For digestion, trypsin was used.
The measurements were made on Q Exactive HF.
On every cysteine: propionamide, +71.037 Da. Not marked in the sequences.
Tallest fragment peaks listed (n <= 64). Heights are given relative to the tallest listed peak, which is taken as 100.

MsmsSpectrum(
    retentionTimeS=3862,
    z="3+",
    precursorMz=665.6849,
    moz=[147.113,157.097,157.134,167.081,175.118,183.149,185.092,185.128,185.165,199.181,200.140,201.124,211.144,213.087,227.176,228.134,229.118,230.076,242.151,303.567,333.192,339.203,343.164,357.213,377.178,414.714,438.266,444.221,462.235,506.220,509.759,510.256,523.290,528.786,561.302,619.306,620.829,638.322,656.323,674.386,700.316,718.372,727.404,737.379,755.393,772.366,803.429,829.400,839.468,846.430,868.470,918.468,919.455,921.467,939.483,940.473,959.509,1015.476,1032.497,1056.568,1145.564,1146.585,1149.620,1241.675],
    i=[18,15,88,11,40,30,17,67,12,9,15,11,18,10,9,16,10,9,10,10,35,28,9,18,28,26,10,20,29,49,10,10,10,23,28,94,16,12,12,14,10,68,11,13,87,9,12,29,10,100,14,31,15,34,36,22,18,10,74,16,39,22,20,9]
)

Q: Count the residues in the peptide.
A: Its length is 18 residues.

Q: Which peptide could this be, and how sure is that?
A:
#1 KLDPDSVPSPIQVIESDR, 99%

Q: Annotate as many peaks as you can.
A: 157.097: internal-PS-CO, 167.081: internal-PS-H2O, 175.118: y1, 183.149: internal-PI-CO, 185.092: internal-PS, 200.140: internal-QV-CO, 201.124: internal-LD-CO, 211.144: internal-PI, 213.087: internal-DP, 228.134: internal-QV, 229.118: internal-LD, 242.151: internal-IQ, 339.203: b3-H2O, 357.213: b3, 377.178: y3, 414.714: y7-H2O^2, 506.220: y4, 509.759: b10-H2O^2, 510.256: b10-NH3^2, 523.290: internal-PSPIQ, 528.786: y9^2, 619.306: y5, 620.829: y11^2, 656.323: b6, 718.372: y6, 737.379: b7-H2O, 755.393: b7, 829.400: y7-NH3, 846.430: y7, 921.467: b9-H2O, 939.483: b9, 959.509: y8, 1056.568: y9, 1149.620: b11
Further peaks fit a co-eluting peptide: ALINDELVEWK [z=2] - 147.113: y1, 185.128: b2, 333.192: y2, 462.235: y3, 561.302: y4, 674.386: y5, 803.429: y6, 868.470: b8, 1032.497: y8